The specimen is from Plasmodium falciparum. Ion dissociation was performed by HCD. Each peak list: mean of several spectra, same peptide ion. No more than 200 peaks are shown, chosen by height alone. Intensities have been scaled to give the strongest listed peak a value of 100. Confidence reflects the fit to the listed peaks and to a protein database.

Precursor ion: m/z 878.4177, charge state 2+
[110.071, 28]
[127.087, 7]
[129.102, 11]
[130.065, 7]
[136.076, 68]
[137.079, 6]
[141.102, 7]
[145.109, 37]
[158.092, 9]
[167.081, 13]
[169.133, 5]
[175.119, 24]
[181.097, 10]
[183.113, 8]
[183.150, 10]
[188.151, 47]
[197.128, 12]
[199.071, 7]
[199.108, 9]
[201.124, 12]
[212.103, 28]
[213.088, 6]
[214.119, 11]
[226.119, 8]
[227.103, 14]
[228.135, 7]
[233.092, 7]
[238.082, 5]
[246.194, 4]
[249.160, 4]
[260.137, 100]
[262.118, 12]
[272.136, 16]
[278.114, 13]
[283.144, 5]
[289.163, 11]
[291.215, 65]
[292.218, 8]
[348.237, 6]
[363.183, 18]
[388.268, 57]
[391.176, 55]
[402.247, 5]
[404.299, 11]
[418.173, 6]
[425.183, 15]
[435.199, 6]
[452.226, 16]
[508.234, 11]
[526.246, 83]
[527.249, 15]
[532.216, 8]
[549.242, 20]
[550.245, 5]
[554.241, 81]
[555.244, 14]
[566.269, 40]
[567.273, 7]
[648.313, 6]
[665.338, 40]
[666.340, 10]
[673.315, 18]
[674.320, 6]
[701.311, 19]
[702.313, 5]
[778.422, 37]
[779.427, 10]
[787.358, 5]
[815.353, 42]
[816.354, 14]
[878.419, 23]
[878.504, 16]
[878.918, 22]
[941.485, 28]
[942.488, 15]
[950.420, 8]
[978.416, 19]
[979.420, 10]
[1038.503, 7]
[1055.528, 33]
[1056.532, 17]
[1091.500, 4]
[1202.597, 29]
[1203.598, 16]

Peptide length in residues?
Its length is 12 residues.

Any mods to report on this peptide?
Yes, it has an iTRAQ 4-plex tag on the N-terminus.

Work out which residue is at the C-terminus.
Arginine, i.e. R.

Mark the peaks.
y1 175.12, y2 289.16, y3 452.23, y4 566.27, y5 665.34, y6 778.42, y7 941.49, y8 1055.53, y9 1202.60, b1 260.14, b2 391.18, b3 554.24, b4 701.31, b5 815.35, b6 978.42, b7 1091.50, y1-NH3 158.09, y2-NH3 272.14, y3-NH3 435.20, y4-NH3 549.24, y5-NH3 648.31, y8-NH3 1038.50, a2 363.18, a3 526.25, a4 673.32, a5 787.36, a6 950.42, precursor 2+ 878.42, internal VN 214.12, internal FN 262.12, internal NY 278.11, internal YFN 425.18, immonium Y 136.08, intact tag 145.11, immonium Y M+1 137.08, a3 M+1 527.25, y4-NH3 M+1 550.25, b3 M+1 555.24, y4 M+1 567.27, y5 M+1 666.34, a4 M+1 674.32, b4 M+1 702.31, y6 M+1 779.43, b5 M+1 816.35, precursor 2+ M+1 878.92, y7 M+1 942.49, b6 M+1 979.42, y8 M+1 1056.53, y9 M+1 1203.60

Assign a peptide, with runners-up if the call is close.
[iTRAQ4plex]-DMYFNYLVNYNR, secure, 99%

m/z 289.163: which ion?
m/z 289.163 is assigned as y2, that is, the last 2 residues (NR), charge 1+.